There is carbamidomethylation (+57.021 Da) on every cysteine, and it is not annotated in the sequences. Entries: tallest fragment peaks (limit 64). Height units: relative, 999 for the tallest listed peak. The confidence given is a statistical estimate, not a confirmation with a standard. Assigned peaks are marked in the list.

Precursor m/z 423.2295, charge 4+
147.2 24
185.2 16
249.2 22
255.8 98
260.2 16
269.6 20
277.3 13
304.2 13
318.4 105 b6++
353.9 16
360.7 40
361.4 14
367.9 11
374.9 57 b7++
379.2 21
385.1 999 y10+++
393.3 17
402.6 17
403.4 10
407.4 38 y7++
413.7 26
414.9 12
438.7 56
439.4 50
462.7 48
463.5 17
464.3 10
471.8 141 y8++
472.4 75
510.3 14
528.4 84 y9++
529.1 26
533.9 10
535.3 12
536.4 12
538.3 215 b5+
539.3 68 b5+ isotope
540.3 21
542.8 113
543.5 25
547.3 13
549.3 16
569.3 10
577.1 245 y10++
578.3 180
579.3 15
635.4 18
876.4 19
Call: MHIGVPLETHIGETR, secure
Mods: none
Intensity explained: 63%
Stretches of unproven order: M1-V5, T9-R15

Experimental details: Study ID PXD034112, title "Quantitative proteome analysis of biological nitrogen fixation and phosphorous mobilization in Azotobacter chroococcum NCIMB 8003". The sample: organism: Azotobacter chroococcum; strain: NCIMB 8003; material: cells. Protein digestion was performed with trypsin. Data were collected with CID fragmentation on Orbitrap Fusion. MS2 resolution: low (0.5 m/z tolerance).